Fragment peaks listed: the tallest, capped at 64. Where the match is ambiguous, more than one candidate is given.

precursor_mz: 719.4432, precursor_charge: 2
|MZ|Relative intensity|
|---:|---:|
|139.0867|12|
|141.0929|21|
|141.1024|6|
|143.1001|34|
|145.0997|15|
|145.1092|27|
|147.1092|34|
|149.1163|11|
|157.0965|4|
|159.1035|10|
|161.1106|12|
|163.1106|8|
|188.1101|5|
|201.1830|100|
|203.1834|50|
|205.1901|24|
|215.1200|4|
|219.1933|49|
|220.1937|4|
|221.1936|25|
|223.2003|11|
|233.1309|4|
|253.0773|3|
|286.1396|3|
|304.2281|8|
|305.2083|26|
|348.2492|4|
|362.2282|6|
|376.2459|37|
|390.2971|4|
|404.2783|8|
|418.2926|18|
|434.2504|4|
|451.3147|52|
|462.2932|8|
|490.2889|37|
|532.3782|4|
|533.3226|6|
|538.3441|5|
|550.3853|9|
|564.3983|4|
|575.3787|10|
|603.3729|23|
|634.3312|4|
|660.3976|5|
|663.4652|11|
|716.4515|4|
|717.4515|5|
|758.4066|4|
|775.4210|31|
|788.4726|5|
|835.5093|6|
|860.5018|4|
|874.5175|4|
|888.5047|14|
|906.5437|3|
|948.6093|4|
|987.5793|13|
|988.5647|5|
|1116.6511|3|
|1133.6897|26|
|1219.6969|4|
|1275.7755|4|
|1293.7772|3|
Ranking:
1. [iTRAQ8plex]-ANLGDLVK[iTRAQ8plex] [0.99]
Molecular formula: C50[13C]14H112N16[15N]2O18
Error: -6.5 ppm
Taxon: Microcystis aeruginosa
Neutral mass: 1436.872 Da
Order not shown by the fragments: none
Fragment annotation:
- 451.31: y1
- 490.29: b2
- 376.25: b1
- 775.42: b5
- 305.21: tag ion
- 603.37: b3
- 888.50: b6
- 987.58: b7
- 663.47: y3
- 575.38: a3
- 550.39: y2
- 462.29: a2
- 835.51: y5
- 660.40: b4
- 348.25: a1
- 758.41: b5-NH3
- 948.61: y6
- 286.14: int(LGD)

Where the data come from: Biological source: Microcystis aeruginosa. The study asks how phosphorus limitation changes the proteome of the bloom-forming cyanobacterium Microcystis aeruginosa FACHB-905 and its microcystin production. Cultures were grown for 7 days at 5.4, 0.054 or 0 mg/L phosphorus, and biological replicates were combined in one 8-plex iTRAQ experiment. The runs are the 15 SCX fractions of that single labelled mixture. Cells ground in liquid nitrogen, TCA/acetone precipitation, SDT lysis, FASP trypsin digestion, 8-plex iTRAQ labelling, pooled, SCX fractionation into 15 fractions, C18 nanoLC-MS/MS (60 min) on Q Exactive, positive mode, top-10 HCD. The sample: strain: FACHB-905; material: cells; medium: BG-11 with varied phosphorus; time: 7 days; mixed conditions: phosphorus 5.4 mg/L (2 replicates), 0.054 mg/L (3 replicates), 0 mg/L (3 replicates); fraction: SCX fraction 7. Protein cleavage by trypsin. Fragmentation: HCD; instrument: Q Exactive HF.